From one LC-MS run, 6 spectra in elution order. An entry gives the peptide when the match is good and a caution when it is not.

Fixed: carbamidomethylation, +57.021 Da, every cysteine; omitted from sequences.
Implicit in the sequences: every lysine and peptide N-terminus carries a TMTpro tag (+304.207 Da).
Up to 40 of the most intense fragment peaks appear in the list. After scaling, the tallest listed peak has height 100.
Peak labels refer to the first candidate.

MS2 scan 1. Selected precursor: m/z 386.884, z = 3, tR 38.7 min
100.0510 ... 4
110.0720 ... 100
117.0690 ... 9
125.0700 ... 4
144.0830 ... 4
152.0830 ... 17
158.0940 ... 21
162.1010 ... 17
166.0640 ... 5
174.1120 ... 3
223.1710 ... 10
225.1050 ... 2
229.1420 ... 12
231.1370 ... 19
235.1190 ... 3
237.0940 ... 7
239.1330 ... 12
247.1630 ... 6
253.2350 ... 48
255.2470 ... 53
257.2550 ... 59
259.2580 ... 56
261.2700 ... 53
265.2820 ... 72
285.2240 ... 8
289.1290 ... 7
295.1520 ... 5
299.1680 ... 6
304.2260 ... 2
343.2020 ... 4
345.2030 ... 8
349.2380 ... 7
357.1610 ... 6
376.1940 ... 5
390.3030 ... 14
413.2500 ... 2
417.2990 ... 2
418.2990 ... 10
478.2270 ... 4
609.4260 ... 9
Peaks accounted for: none
Plausible peptides: no confident match

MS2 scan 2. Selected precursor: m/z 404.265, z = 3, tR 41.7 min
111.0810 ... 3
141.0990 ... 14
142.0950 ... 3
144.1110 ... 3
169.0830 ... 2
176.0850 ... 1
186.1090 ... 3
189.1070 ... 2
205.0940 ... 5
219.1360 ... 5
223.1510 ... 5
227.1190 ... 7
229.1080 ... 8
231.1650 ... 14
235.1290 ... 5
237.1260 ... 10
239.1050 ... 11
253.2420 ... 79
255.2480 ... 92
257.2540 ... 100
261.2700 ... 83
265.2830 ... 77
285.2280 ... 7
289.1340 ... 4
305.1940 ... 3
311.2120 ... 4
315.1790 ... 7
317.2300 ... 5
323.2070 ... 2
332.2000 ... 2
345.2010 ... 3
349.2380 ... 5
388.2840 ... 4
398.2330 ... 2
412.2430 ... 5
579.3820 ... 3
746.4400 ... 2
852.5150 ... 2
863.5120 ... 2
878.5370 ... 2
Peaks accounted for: none
Plausible peptides: unidentified

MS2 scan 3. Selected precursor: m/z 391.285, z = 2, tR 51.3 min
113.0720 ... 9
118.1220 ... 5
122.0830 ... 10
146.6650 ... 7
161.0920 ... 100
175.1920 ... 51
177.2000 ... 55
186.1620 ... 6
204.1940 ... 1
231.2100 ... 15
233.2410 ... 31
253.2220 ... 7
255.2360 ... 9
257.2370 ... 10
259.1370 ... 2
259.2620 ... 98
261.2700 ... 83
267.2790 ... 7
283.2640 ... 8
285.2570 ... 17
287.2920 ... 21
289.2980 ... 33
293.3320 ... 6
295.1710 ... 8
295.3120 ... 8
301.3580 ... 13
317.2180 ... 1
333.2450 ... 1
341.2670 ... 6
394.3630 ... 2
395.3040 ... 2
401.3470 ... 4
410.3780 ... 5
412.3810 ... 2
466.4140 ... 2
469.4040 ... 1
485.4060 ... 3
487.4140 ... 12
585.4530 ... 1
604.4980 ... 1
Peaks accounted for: none
Plausible peptides: no peptide assigned

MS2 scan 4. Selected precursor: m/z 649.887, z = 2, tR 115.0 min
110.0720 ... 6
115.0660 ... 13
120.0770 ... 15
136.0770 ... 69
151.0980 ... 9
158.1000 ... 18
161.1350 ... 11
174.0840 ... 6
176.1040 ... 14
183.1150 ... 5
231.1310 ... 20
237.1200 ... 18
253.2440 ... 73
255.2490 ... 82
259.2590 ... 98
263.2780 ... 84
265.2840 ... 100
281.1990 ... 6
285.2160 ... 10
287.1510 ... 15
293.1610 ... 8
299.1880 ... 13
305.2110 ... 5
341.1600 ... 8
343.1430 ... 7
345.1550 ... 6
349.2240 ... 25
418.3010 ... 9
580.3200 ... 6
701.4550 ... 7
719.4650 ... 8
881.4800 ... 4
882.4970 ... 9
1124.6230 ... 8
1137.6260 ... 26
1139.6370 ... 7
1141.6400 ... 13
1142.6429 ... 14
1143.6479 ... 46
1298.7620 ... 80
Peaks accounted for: none
Plausible peptides: unassigned

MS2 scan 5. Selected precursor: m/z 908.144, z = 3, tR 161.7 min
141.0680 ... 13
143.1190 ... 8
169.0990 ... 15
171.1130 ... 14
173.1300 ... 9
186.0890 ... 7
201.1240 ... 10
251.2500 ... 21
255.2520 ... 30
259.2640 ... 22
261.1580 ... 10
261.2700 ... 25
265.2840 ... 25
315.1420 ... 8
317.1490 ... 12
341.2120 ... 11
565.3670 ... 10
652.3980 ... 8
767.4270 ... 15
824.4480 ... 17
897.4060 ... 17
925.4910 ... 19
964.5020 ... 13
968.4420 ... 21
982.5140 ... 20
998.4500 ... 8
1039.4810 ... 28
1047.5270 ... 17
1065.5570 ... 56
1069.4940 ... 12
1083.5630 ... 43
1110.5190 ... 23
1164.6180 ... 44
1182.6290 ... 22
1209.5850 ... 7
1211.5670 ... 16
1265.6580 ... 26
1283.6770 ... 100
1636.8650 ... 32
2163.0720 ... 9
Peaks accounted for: 1065.56 y9, 1265.66 y11, 1182.63 b20 2+, 1047.53 y9-H2O, 964.50 y8, 2163.07 y20
Plausible peptides:
* ALAVLAEDPDSALSTHMVTHNLL - 35%
* TPYEWMRRSVASAGSSGSGK - 25%
Another sequence also explains some of the peaks.

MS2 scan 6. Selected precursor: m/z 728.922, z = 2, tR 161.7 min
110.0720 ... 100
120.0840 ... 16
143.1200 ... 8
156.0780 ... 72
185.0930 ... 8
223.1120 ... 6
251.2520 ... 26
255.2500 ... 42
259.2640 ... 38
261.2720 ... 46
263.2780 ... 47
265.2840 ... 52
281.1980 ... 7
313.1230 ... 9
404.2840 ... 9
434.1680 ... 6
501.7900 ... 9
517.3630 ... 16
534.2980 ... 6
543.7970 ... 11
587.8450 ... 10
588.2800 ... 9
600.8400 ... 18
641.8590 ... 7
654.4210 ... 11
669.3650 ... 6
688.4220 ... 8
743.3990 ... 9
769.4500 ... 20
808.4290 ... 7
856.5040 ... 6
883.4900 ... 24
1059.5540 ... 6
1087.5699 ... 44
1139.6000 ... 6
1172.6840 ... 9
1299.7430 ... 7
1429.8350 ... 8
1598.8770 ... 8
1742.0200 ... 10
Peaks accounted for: none
Plausible peptides: unassigned

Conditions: The sample was sourced from Cricetulus griseus. Experimental condition: run type: fraction series; strain: CHO-K1 GS; material: cells; extract: tryptic peptides, high pH reversed-phase fraction; fraction: fraction 3. Digested with trypsin. For these measurements the instrument was timsTOF Pro.